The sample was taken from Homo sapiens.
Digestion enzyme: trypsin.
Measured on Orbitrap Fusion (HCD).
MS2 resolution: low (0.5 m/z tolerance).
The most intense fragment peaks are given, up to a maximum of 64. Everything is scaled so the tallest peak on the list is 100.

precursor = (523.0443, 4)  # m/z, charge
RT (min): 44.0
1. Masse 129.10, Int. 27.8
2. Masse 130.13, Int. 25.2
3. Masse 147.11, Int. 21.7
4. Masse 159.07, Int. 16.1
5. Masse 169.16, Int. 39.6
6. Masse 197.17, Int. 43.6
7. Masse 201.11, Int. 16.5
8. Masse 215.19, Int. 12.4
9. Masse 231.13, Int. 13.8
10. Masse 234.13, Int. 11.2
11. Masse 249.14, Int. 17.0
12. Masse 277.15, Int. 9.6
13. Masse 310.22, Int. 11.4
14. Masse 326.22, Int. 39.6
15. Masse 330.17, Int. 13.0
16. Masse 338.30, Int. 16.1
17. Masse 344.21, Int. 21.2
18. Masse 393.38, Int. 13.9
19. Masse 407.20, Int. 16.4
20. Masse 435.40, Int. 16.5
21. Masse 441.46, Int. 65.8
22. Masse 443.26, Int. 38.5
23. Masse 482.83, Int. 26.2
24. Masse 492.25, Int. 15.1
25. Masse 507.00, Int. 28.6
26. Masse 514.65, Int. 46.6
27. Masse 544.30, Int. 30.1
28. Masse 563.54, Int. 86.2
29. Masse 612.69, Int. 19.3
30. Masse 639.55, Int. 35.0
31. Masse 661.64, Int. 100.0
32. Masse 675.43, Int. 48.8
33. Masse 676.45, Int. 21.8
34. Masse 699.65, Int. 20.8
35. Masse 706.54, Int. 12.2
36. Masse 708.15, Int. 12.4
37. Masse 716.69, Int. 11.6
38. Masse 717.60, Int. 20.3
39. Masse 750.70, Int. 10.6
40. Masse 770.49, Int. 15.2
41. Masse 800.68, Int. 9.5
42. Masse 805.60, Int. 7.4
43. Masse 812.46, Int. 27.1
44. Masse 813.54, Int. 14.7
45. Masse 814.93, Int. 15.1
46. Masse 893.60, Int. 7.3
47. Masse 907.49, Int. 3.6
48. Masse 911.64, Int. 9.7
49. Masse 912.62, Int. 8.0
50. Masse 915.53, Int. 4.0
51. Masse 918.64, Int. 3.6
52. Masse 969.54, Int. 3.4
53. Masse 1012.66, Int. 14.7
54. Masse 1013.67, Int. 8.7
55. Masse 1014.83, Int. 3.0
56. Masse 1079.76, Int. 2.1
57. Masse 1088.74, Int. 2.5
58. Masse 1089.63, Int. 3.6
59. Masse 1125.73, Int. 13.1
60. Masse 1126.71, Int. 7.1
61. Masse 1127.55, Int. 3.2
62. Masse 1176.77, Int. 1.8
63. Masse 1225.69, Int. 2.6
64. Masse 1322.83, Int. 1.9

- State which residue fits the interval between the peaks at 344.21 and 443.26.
  Subtraction gives 99.05, which matches the residue mass of valine (V) (99.07).

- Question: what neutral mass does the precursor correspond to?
  2088.148 Da, from (m/z − 1.00728) × 4.

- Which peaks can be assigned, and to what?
  y1-H2O at 129.10, y1 at 147.11, b2-H2O at 197.17, b2 at 215.19, y2 at 234.13, b3-H2O at 326.22, y6^2 or y9^3 at 338.30, b3 at 344.21, y12^3 at 441.46, b4 at 443.26, b9^2 at 482.83, y9^2 at 507.00, y10^2 at 563.54, b12^2 at 639.55, y12^2 at 661.64, y6 at 675.43, y6 isotope at 676.45, b13^2 at 708.15, y7 at 812.46, y7 isotope at 813.54, y15-H2O^2 at 814.93, y8-H2O at 893.60, y8 at 911.64, y9 at 1012.66, y9 isotope at 1013.67, y10 at 1125.73, y10 isotope at 1126.71

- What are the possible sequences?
  LTEVPVEPVLTVHPESKSK [very strong]

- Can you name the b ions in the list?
  b2, b3, b4, b9, b12 and b13.

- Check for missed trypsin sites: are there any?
  Number missed: 1, directly after K17.